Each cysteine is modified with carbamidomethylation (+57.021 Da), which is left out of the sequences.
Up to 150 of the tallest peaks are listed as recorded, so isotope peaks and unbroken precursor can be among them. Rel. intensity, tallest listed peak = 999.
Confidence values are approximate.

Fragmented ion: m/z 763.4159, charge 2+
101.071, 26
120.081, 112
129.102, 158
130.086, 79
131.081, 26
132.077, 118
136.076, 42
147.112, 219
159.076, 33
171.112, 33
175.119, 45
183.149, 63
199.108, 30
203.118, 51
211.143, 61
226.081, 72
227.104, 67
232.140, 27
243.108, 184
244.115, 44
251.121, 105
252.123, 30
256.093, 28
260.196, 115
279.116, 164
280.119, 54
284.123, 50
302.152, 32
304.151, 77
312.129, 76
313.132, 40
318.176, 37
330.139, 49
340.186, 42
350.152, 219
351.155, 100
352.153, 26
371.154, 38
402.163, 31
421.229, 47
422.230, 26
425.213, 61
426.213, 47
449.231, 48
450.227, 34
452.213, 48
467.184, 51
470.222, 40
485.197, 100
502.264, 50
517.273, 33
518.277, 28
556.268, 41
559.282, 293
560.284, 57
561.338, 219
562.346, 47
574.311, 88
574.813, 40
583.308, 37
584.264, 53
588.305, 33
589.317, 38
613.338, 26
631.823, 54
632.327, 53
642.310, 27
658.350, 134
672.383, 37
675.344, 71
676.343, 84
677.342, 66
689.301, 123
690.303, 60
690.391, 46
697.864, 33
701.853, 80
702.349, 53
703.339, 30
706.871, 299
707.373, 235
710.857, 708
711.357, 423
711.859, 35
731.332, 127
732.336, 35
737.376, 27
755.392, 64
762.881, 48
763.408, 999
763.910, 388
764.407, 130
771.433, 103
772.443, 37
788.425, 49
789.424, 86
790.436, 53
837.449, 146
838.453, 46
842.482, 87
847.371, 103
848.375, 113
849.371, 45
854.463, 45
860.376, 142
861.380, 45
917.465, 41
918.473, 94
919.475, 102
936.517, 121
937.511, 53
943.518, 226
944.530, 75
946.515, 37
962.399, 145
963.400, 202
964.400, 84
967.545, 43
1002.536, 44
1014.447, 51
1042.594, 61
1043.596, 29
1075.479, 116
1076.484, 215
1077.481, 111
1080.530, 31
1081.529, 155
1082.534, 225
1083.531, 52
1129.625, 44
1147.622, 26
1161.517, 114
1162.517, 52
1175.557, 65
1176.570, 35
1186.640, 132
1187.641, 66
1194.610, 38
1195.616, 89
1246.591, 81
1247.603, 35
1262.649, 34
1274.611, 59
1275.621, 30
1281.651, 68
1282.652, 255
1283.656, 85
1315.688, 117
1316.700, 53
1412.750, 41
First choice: IPEGSVTALVGPSGGGK - 0.99
Modifications: none; Chemical formula: C66H112N18O23; Mass error: +1.6 ppm; Intensity explained: 32%; Bond coverage: 12 of 16; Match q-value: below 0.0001; Residues whose order the peaks leave open: T7-A8, P12-S13
Peak identities: 763.408 (precursor 2+), 763.910 (precursor 2+ M+1), 706.871 (y16 2+), 559.282 (y7), 707.373 (y16 2+ M+1), 943.518 (y11), 147.112 (y1), 129.102 (y1-H2O), 658.350 (y8), 1186.640 (y14), 764.407 (precursor 2+ M+2), 1315.688 (y15), 771.433 (y9), 130.086 (y1-NH3), 1187.641 (y14 M+1), 755.392 (b8), 183.149 (a2), 211.143 (b2), 1042.594 (y12), 560.284 (y7 M+1), 1316.700 (y15 M+1), 502.264 (y6), 284.123 (PEG internal), 1129.625 (y13), 967.545 (b10), 340.186 (b3), 470.222 (PEGSV internal), 371.154 (PEGS internal), 772.443 (y9 M+1), 318.176 (y4), 583.308 (b6), 697.864 (y16-H2O 2+), 1043.596 (y12 M+1), 737.376 (b8-H2O)
Probable co-eluting peptide: NQSLYELSAGEVGR, 2+, precursor 761.88. Ions: 175.119 (y1), 232.140 (y2), 243.108 (b2), 330.139 (b3), 517.273 (y5), 588.305 (y6), 675.344 (y7), 788.425 (y8), 917.465 (y9), 1080.530 (y10)

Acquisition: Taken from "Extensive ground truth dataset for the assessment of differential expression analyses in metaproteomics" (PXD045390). The protease here was trypsin. Precursors were fragmented using HCD; instrument: Orbitrap Exploris 480.